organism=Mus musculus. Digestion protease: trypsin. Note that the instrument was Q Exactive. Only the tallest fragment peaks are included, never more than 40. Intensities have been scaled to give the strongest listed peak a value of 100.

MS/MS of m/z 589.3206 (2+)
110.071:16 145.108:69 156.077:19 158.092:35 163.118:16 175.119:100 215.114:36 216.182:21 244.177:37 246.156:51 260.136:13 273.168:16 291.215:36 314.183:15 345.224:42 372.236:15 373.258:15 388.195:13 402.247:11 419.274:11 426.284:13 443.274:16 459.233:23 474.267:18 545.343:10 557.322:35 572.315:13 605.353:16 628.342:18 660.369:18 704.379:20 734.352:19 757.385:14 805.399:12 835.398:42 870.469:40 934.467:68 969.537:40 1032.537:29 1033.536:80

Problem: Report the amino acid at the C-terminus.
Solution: Residue: arginine (R).

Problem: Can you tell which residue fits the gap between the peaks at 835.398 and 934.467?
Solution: The difference is 99.069, which corresponds to valine (V), residue mass 99.068.

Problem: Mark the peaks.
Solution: 175.119 (y1) | 145.108 (intact tag) | 934.467 (y8) | 246.156 (y2) | 835.398 (y7) | 244.177 (b1) | 158.092 (y1-NH3) | 557.322 (b4-H2O) | 216.182 (a1) | 704.379 (b5) | 734.352 (y6) | 474.267 (y4) | 426.284 (b3-H2O)

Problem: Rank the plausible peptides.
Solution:
1. [iTRAQ4plex]-VVTMEVEAR (confident, 99%)

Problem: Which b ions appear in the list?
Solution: b1 and b5.

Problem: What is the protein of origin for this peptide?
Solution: Copine-1 (Cpne1, Q8C166), residues 138 to 146.

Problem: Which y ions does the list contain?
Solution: y1, y2, y4, y6, y7 and y8.